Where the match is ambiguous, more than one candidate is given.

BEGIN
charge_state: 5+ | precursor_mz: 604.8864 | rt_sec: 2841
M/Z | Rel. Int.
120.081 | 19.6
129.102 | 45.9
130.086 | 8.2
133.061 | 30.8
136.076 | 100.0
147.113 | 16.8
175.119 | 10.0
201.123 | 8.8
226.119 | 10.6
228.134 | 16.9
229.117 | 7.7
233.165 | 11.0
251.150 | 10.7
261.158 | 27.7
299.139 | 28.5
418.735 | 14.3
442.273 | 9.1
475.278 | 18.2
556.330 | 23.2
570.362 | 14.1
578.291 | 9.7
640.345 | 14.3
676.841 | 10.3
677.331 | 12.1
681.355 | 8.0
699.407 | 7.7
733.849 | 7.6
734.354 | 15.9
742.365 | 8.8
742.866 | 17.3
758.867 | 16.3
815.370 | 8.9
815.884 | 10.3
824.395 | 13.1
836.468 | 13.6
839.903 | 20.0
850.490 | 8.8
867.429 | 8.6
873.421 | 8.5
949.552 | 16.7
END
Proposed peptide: VQIDTFKENENGEYTEHLHSASCQIK - 0.60
Annotated peaks:
| m/z | ion |
|---|---|
| 120.081 | immonium F |
| 129.102 | y1-18 |
| 130.086 | y1-17 |
| 136.076 | immonium Y |
| 147.113 | y1 |
| 228.134 | b2 |
| 578.291 | y5 |
| 677.331 | y12^2+ |
| 758.867 | y13^2+ |
| 873.421 | y8 |
Apparently also in the isolation window: FLLHEPIVNK, 2+, precursor 605.35. Ions: b2 261.158, y5 570.362, b5 640.345, y6 699.407, b8 949.552

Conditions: The material is from Homo sapiens. Sample conditions: strain: HEK-293T; material: nuclear extract; extract: mNeonGreen-Trap immunoprecipitation. Protein cleavage by trypsin. The fragmentation method was HCD, and the measurements were made on Orbitrap Exploris 480.